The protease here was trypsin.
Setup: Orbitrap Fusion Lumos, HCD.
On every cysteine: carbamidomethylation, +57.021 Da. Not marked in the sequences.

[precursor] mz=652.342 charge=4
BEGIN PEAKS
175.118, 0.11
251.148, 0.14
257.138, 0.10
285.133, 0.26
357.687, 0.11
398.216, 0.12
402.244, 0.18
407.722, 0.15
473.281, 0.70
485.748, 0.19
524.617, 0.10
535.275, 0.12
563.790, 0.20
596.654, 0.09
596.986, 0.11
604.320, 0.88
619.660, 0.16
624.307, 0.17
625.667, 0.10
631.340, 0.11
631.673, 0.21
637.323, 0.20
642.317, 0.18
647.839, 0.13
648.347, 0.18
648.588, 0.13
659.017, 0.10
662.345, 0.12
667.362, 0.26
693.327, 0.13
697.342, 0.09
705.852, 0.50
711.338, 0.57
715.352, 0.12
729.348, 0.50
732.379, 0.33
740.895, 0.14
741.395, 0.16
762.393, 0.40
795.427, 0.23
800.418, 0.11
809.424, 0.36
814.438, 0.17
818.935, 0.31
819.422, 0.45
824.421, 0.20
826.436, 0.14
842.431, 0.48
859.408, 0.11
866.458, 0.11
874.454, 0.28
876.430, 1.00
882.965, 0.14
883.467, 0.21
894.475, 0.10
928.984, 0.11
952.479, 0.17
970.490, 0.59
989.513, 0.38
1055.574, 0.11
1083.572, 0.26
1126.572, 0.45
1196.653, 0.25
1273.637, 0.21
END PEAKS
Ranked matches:
* EAGRLDSLQLLHFHLGSQMANIR | confident, 99%
Formula: C113H184N36O33S | Share of listed intensity explained: 85% | Bonds covered: 17 of 22 | Neutral mass: 2605.339 Da
Interpreted peaks: y1 175.118, internal-LH 251.148, internal-HF-CO 257.138, internal-HF 285.133, internal-LHF 398.216, y3 402.244, y4 473.281, b9++ 485.748, internal-LHFH 535.275, y10++ 563.790, b16+++ 596.654, b16+++ 13C 596.986, y5 604.320, b6-H2O 624.307, b17+++ 625.667, y11++ 637.323, b6 642.317, parent-H2O++++ 647.839, b12++ 667.362, y12-NH3++ 697.342, y12++ 705.852, b7-H2O 711.338, y6-NH3 715.352, b7 729.348, y6 732.379, b13++ 740.895, b13++ 13C 741.395, y13++ 762.393, b14-H2O++ 800.418, b14++ 809.424, a8 814.438, y14++ 818.935, b8-H2O 824.421, y22+++ 826.436, b8 842.431, y8-NH3 859.408, y15-NH3++ 874.454, y8 876.430, y15++ 882.965, y15++ 13C 883.467, b16++ 894.475, b17-H2O++ 928.984, b9-H2O 952.479, b9 970.490, y9 989.513, a10 1055.574, b10 1083.572, y10 1126.572, b11 1196.653, y11 1273.637